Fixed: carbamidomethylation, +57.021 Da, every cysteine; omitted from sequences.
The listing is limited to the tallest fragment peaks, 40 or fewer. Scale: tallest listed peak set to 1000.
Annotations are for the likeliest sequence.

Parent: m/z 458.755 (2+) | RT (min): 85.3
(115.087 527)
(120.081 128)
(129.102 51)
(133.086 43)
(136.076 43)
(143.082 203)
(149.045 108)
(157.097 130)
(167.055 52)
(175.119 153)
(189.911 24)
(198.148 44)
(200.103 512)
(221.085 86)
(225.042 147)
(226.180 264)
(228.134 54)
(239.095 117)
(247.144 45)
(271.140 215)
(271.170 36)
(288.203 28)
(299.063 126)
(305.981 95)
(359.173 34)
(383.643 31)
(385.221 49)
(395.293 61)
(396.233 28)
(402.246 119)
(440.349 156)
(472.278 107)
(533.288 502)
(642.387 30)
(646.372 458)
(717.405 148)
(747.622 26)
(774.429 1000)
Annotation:
  175.12 y_1+
  288.20 y_2+
  402.25 y_3+
  533.29 y_4+
  646.37 y_5+
  717.41 y_6+
  774.43 y_7+
  143.08 b_1+
  200.10 b_2+
  271.14 b_3+
  385.22 y_3-NH3+
  115.09 a_1+
  228.13 internal NI
  359.17 internal LMN
Plausible peptides:
* (+43.01)-VGALMNIR (0.85)
Calculated monoisotopic mass: 915.4960 Da
Matched intensity: 67%
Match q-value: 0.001
Stretches of unproven order: none

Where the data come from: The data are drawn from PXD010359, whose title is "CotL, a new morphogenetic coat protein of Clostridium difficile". Sample source (organism): Clostridioides difficile 630. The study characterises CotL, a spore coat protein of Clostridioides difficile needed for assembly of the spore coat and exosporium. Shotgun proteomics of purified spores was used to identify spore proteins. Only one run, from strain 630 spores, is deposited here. For digestion, trypsin was used. Data were collected with HCD fragmentation on Q Exactive HF.